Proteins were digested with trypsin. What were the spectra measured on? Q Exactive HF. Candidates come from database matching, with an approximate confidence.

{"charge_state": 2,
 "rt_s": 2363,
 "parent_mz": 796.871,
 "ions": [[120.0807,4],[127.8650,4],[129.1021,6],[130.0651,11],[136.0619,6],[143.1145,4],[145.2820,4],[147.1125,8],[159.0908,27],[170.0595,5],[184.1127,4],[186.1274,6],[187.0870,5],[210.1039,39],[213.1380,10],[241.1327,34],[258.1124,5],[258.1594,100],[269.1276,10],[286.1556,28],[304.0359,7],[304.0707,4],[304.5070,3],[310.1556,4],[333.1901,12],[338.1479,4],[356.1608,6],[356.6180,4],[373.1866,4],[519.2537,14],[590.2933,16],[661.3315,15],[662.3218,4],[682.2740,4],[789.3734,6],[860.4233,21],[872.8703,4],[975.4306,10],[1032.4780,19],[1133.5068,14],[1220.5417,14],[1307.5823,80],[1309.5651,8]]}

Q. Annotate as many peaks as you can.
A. y1 147.1125, y2 333.1901, y4 519.2537, y5 590.2933, y6 661.3315, y7 789.3734, y8 860.4233, y10 1032.4780, y11 1133.5068, y12 1220.5417, y13 1307.5823, b2 286.1556, b3 373.1866, y1-18 129.1021, a2 258.1594, immonium W 159.0908

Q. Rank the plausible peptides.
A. WVSSTGDAQAAGEWK
Certainty: confident

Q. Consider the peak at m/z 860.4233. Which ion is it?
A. What appears at m/z 860.4233 is y8, namely the last 8 residues (AQAAGEWK), charge 1+.

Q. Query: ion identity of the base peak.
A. The ion observed at m/z 258.1594 is a2. It represents the first 2 residues (WV), charge 1+, minus CO.

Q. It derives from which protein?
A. Ran binding family protein 1, putative (TGME49_293340, A0A125YKE2), residues 70 to 84.

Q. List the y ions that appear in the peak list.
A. y1, y2, y4, y5, y6, y7, y8, y10, y11, y12 and y13.